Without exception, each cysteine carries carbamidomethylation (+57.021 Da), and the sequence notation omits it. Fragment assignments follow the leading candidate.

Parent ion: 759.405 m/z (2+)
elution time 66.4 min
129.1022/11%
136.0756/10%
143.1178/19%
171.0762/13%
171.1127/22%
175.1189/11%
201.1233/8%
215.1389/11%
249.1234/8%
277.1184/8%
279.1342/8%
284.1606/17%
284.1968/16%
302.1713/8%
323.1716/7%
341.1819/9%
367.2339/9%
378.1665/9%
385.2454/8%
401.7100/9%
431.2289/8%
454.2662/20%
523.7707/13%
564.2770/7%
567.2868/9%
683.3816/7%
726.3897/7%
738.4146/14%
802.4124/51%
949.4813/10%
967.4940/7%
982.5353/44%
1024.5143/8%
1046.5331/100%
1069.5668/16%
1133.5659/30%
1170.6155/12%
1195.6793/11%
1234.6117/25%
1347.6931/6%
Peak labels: 1046.53 y(10), 802.41 y(8), 982.54 y(10)-CH4SO, 1133.57 y(11), 1234.61 y(12), 171.11 b(2), 454.27 b(5)-H2O, 143.12 a(2), 284.16 int. LTS-H2O, 284.20 b(3), 1069.57 y(11)-CH4SO, 738.41 y(8)-CH4SO, 523.77 y(10)++, 1170.62 y(12)-CH4SO, 129.10 y(1)-H2O, 215.14 int. LT, 949.48 y(9), 367.23 b(4)-H2O, 567.29 y(11)++, 401.71 y(8)++, 385.25 b(4), 302.17 int. LTS, 1347.69 y(13)
Possible identities:
  AVLTSPFPASGM[+15.9949]PVK | 0.55
  AVLTSPFPASGMP[+15.9949]VK | 0.20
  AVLTSPFP[+15.9949]ASGMPVK | 0.20
Precursor neutral mass: 1516.795 Da

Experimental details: The sample was obtained from Homo sapiens. Digestion enzyme: trypsin. The spectra come from Orbitrap Fusion Lumos, and fragmentation was by HCD.